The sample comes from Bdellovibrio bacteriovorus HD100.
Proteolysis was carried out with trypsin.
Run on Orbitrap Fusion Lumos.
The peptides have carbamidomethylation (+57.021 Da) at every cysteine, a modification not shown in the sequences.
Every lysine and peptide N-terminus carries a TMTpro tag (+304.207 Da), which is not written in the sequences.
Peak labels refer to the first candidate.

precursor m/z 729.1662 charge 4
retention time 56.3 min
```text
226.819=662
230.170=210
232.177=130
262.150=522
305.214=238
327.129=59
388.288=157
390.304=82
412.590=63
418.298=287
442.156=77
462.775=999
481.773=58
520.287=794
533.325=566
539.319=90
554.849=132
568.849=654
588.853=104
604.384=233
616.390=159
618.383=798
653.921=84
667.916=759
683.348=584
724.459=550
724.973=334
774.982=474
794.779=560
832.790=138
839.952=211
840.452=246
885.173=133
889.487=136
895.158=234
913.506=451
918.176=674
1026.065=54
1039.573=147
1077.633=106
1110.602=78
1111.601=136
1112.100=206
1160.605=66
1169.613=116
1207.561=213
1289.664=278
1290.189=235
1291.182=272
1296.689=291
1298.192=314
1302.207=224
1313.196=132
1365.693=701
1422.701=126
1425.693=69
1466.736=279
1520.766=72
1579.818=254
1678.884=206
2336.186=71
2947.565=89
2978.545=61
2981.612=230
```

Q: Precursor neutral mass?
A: Take the m/z, subtract 1.00728, multiply what remains by 4, and you get 2912.636 Da.

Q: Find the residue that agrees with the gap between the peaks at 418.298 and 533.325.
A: Gap 115.027: aspartate (D), residue mass 115.027.

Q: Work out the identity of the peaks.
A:
ion	m/z
y2 +SR	262.15
y5^2 +TKE	462.78
y6 +D	1039.57
y6^2	520.29
y9 +PND	1365.69
y9^2	683.35
y10 +T	1466.74
y11 +L	1579.82
y12 +V	1678.88
y12^2	839.95
y13^2 +V	889.49
y17^3	832.79
b1 +I	418.30
b2 +D	533.33
b5^2 +GNK	568.85
b6^2 +V	618.38
b7^2 +V	667.92
b8^2 +L	724.46
b9^2 +T	774.98
a1	390.30
int(PND)	327.13
int(PNDD)	442.16
tag ion	305.21
y12^2 iso1	840.45

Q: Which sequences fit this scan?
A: IDGNKVVLTPNDDTKESR
Posterior probability: 99%

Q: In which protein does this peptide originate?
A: Large ribosomal subunit protein uL6 (rplF, Q6MJ27), residues 46 to 63.

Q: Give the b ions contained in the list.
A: b1, b2, b5, b6, b7, b8 and b9.